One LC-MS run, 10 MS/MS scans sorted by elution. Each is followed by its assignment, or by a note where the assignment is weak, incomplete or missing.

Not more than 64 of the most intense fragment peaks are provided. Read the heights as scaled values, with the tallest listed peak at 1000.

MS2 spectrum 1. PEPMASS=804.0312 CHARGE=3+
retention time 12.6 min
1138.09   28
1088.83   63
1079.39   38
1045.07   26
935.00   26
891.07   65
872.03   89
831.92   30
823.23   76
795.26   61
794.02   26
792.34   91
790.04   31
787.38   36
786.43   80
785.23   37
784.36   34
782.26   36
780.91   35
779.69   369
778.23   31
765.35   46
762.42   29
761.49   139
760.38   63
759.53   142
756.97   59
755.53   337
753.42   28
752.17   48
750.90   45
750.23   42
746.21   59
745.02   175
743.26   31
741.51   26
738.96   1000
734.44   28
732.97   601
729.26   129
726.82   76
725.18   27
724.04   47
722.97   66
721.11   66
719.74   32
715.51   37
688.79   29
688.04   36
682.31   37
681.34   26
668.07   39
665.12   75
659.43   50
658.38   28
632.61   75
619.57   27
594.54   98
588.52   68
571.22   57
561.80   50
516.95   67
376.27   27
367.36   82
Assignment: not identified

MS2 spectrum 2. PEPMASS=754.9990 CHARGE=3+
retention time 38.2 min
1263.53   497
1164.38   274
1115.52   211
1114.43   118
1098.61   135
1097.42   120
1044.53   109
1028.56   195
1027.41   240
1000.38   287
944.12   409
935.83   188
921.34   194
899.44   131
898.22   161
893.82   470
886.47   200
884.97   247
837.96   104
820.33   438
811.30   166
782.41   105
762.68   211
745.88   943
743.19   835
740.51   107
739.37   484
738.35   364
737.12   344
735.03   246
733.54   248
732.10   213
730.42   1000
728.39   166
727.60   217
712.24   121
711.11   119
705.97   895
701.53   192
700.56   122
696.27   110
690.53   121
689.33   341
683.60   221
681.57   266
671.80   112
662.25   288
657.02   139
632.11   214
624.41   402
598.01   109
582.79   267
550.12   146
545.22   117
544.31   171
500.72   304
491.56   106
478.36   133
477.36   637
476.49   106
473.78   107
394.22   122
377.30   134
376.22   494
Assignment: [TMT6plex]-EADSSSDY[Phospho]VNM[Oxidation]DFTK[TMT6plex] (confidence 0.95)
Modifications: a TMT 6/10/11-plex tag on the N-terminus, phosphorylation on Y8, oxidation on M11 and a TMT 6/10/11-plex tag on K15 | Theoretical neutral mass: 2261.9805 Da | Order not shown by the fragments: E1-D7
Annotated peaks:
376.22	y1
377.30	y1 iso1
477.36	y2
478.36	y2 iso1
500.72	y6 2+
550.12	y7 2+
582.79	b8 2+
624.41	y3
632.11	b9 2+ or b4
671.80	y8 2+
689.33	b10 2+
739.37	y4
740.51	y4 iso1
762.68	b11 2+
811.30	b12-H2O 2+
820.33	b12 2+
884.97	b13-H2O 2+
886.47	y5
893.82	b13 2+
921.34	b7
944.12	b14 2+ or y14-H2O 2+
1000.38	y6
1164.38	b8
1263.53	b9

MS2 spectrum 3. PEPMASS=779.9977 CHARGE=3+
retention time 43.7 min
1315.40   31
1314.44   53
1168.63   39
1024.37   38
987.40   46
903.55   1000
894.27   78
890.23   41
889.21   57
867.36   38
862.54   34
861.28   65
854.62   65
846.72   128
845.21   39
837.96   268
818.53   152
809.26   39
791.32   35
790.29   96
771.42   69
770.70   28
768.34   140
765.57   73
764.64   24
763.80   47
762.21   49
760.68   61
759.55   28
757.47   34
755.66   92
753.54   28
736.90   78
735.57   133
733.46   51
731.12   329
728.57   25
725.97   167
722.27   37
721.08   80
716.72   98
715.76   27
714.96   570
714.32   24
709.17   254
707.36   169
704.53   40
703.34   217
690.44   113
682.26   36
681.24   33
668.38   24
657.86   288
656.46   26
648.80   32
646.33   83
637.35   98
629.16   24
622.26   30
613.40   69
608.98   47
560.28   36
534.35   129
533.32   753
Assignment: [TMT6plex]-SSSM[Oxidation]S[Phospho]S[Phospho]LTGAYASGIPSSSR (confidence 0.10); or [TMT6plex]-S[Phospho]SSM[Oxidation]SS[Phospho]LTGAYASGIPSSSR (confidence 0.10); or [TMT6plex]-SS[Phospho]SM[Oxidation]SS[Phospho]LTGAYASGIPSSSR (confidence 0.10); or [TMT6plex]-SSS[Phospho]M[Oxidation]SS[Phospho]LTGAYASGIPSSSR (confidence 0.10)
These differ only in where the modification sits.
Annotated peaks (top candidate):
533.32	y5
534.35	y5 iso1
608.98	b10-H3PO4 2+
646.33	y6
657.86	b10 2+
690.44	b11-H3PO4 2+
703.34	y7
704.53	y7 iso1
707.36	b5-H3PO4
725.97	b12-H3PO4 2+
790.29	y8
791.32	y8 iso1
818.53	b13 2+
837.96	b14-H2O 2+
846.72	b14 2+
861.28	y9
903.55	b15 2+
987.40	b7-H3PO4
1024.37	y10
1314.44	b10
1315.40	b10 iso1

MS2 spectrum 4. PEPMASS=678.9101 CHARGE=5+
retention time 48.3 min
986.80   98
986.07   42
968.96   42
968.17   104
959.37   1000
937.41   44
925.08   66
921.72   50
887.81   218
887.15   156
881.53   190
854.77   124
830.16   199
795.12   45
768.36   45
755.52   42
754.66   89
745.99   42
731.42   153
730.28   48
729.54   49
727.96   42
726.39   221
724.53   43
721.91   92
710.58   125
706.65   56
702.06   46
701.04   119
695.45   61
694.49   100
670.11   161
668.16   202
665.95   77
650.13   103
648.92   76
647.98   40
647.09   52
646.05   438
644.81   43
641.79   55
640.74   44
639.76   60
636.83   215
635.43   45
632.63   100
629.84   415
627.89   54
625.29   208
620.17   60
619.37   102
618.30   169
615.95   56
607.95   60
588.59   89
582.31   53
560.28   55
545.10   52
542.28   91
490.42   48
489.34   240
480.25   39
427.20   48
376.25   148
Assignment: [TMT6plex]-QNGSNDS[Phospho]DRYS[Phospho]DNEEDSK[TMT6plex]IELK[TMT6plex] (confidence 0.35); or [TMT6plex]-QNGS[Phospho]NDSDRYS[Phospho]DNEEDSK[TMT6plex]IELK[TMT6plex] (confidence 0.15); or [TMT6plex]-QNGS[Phospho]NDS[Phospho]DRYSDNEEDSK[TMT6plex]IELK[TMT6plex] (confidence 0.15); or [TMT6plex]-QNGSNDS[Phospho]DRY[Phospho]SDNEEDSK[TMT6plex]IELK[TMT6plex] (confidence 0.10)
These differ only in where the modification sits.
Annotated peaks (top candidate):
376.25	y1
489.34	y2
490.42	y2 iso1
588.59	y6 2+
618.30	y3
646.05	y7 2+
710.58	y8 2+
730.28	b5
731.42	y4
887.81	y17 3+ or b18 3+
937.41	b14-H3PO4 2+
986.80	b14 2+

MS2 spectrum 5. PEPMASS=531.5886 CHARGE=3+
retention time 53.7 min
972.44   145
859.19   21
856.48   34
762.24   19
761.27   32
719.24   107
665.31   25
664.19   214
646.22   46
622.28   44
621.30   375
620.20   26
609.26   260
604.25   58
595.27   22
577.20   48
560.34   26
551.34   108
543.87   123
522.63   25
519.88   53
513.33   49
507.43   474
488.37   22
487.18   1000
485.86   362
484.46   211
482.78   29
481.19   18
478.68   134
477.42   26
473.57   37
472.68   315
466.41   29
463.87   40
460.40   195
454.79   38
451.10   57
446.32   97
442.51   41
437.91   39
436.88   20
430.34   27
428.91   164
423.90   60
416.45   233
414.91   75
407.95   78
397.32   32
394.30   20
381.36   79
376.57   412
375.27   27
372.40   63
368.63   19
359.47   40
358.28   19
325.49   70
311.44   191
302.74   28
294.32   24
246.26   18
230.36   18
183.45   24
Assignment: [TMT6plex]-S[Phospho]PTS[Phospho]PLNMK[TMT6plex] (confidence 0.90); or [TMT6plex]-S[Phospho]PT[Phospho]SPLNMK[TMT6plex] (confidence 0.05)
These differ only in where the modification sits.
Modifications: a TMT 6/10/11-plex tag on the N-terminus, phosphorylation on S1, phosphorylation on S4 and a TMT 6/10/11-plex tag on K9 | Theoretical neutral mass: 1591.7488 Da | Order not shown by the fragments: P2-T3
Annotated peaks (top candidate):
311.44	y3 2+
376.57	y1
381.36	b5-H3PO4 2+
397.32	b1
416.45	y5 2+
430.34	b5 2+
437.91	b6-H3PO4 2+
487.18	b6 2+
507.43	y2
543.87	b7 2+
560.34	b8-H3PO4 2+
595.27	b3
609.26	b8 2+
621.30	y3
622.28	y3 iso1
972.44	b6

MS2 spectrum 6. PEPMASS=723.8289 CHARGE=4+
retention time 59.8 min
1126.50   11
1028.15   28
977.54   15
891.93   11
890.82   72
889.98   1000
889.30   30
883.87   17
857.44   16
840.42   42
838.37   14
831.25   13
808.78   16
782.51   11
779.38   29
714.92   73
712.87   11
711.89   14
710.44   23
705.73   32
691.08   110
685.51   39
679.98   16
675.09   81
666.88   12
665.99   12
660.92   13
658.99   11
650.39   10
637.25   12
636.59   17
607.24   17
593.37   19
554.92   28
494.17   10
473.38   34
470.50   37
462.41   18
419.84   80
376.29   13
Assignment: [TMT6plex]-YTPTSPSYSPSS[Phospho]PEYTPTS[Phospho]PK[TMT6plex] (confidence 0.50); or [TMT6plex]-YTPTSPSYSPS[Phospho]SPEYTPTS[Phospho]PK[TMT6plex] (confidence 0.15); or [TMT6plex]-YTPTSPSYSPSS[Phospho]PEYTPT[Phospho]SPK[TMT6plex] (confidence 0.05); or [TMT6plex]-YTPTSPSYS[Phospho]PSSPEYTPTS[Phospho]PK[TMT6plex] (confidence 0.05)
These differ only in where the modification sits.
Annotated peaks (top candidate):
419.84	y5 2+
470.50	y6 2+
473.38	y2
779.38	b5
840.42	y12 2+

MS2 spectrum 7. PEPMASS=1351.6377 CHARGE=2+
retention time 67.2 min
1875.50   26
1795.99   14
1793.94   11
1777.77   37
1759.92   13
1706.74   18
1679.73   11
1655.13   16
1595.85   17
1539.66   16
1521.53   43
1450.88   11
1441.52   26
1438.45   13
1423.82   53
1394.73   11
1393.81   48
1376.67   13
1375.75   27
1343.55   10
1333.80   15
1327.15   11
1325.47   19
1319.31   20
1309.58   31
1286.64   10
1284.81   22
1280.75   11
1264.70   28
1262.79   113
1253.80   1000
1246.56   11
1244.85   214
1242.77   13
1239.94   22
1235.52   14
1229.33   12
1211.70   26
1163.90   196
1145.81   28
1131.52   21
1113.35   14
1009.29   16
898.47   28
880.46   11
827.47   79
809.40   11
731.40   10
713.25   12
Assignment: [TMT6plex]-RES[Phospho]ES[Phospho]ESDETPPAAPQLIK[TMT6plex] (confidence 0.85)
Modifications: a TMT 6/10/11-plex tag on the N-terminus, phosphorylation on S3, phosphorylation on S5 and a TMT 6/10/11-plex tag on K19 | Theoretical neutral mass: 2701.2655 Da | Order not shown by the fragments: R1-D8, T10-A13, P15-K19
Annotated peaks:
713.25	b4-H3PO4
827.47	y5
898.47	y6
1009.29	b6-H3PO4
1145.81	y9-H2O
1163.90	y9 or b18 2+
1211.70	b8-H3PO4
1264.70	y10
1309.58	b8
1375.75	y11-H2O
1393.81	y11
1394.73	y11 iso1
1441.52	b10-H3PO4
1521.53	b10-H2O
1706.74	b13-H3PO4
1777.77	b14-H3PO4
1793.94	y15-H3PO4
1875.50	b14

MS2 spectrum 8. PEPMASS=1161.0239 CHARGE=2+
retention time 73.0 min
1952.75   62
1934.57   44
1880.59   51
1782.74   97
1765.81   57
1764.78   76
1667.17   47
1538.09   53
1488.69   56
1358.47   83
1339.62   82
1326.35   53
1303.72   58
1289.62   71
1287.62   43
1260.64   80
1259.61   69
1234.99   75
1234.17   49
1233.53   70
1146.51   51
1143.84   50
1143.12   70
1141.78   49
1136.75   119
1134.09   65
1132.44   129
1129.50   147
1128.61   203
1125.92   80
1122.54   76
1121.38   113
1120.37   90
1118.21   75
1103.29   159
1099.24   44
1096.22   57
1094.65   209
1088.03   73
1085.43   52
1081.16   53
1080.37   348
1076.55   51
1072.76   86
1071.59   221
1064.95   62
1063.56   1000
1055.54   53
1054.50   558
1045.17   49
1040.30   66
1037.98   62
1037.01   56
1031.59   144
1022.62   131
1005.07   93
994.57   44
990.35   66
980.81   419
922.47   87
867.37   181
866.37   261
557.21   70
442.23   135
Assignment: [TMT6plex]-AGM[Oxidation]S[Phospho]SNQSISS[Phospho]PVLDAVPR (confidence 0.35); or [TMT6plex]-AGM[Oxidation]SS[Phospho]NQSISS[Phospho]PVLDAVPR (confidence 0.35); or [TMT6plex]-AGM[Oxidation]SSNQS[Phospho]ISS[Phospho]PVLDAVPR (confidence 0.05); or [TMT6plex]-AGM[Oxidation]S[Phospho]SNQSIS[Phospho]SPVLDAVPR (confidence 0.05)
These differ only in where the modification sits.
Annotated peaks (top candidate):
442.23	y4
557.21	y5
866.37	y8
867.37	y8 iso1
990.35	b8-H3PO4
1022.62	y10-H3PO4
1103.29	b9-H3PO4 or y10-NH3
1120.37	y10
1233.53	y11
1764.78	b14
1765.81	b14 iso1

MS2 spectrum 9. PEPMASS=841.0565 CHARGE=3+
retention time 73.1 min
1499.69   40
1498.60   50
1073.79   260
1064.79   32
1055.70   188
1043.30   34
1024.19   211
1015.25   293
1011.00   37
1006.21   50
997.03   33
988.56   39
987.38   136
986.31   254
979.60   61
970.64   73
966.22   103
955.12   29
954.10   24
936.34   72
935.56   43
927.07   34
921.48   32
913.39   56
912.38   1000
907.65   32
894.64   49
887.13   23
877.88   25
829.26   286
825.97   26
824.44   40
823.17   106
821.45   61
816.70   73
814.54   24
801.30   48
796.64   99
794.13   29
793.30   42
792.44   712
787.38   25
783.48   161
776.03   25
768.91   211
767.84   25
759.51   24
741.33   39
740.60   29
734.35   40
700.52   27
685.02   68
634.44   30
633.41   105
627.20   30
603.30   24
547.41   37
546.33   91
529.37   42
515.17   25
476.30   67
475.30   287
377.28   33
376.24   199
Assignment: [TMT6plex]-ESS[Phospho]PLYS[Phospho]PTFSDSTSAVK[TMT6plex] (confidence 0.75); or [TMT6plex]-ES[Phospho]SPLYS[Phospho]PTFSDSTSAVK[TMT6plex] (confidence 0.20)
These differ only in where the modification sits.
Annotated peaks (top candidate):
376.24	y1
377.28	y1 iso1
475.30	y2
476.30	y2 iso1
515.17	b3-H3PO4
529.37	y3-NH3
546.33	y3
547.41	y3 iso1
633.41	y4
634.44	y4 iso1
685.02	y11 2+
734.35	y5
821.45	y6
955.12	y15 2+
986.31	b6
987.38	b6 iso1
1024.19	b16 2+ or b17-H3PO4 2+
1498.60	b10
1499.69	b10 iso1

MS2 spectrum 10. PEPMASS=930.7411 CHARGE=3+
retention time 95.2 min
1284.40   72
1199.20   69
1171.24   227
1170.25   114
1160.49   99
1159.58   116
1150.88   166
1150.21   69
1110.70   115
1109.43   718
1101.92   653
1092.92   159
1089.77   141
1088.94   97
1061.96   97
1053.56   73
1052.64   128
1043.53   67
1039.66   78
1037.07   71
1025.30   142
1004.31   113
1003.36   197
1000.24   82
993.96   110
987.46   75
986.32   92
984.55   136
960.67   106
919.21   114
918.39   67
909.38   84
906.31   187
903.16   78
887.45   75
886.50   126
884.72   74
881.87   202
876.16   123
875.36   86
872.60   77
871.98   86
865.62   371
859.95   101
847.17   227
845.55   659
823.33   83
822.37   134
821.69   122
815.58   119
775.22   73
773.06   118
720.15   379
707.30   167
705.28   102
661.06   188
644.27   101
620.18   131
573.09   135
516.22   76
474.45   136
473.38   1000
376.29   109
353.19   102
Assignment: [Acetyl]-S[Phospho]LQYGAEETPLAGS[Phospho]YGAADSFPK[TMT6plex] (confidence 0.75); or [Acetyl]-S[Phospho]LQYGAEETPLAGSY[Phospho]GAADSFPK[TMT6plex] (confidence 0.15); or [Acetyl]-S[Phospho]LQYGAEET[Phospho]PLAGSYGAADSFPK[TMT6plex] (confidence 0.05)
These differ only in where the modification sits.
Annotated peaks (top candidate):
353.19	b3-H3PO4
376.29	y1
473.38	y2
474.45	y2 iso1
516.22	b4-H3PO4
573.09	b5-H3PO4
620.18	y3
644.27	b6-H3PO4
705.28	y11 2+
707.30	y4
720.15	b13 2+
822.37	y5
823.33	y5 iso1
845.55	y14 2+
875.36	y6-H2O
960.67	y16 2+
1000.24	b8
1003.36	b9-H3PO4
1004.31	b9-H3PO4 iso1
1025.30	y17 2+
1037.07	b20-H3PO4 2+
1088.94	y19 2+
1110.70	b21-H3PO4 2+
1159.58	b21 2+
1284.40	b12-H3PO4

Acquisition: Sample organism: Homo sapiens. Experimental condition: strain: HEK293T; material: cells; extract: phosphopeptide enrichment (Fe-NTA); fraction: 4. Peptides were generated by digestion with trypsin. MS2 spectra: CID, acquired on Orbitrap Fusion Lumos. The fragment scans are low resolution (about ±0.5 m/z).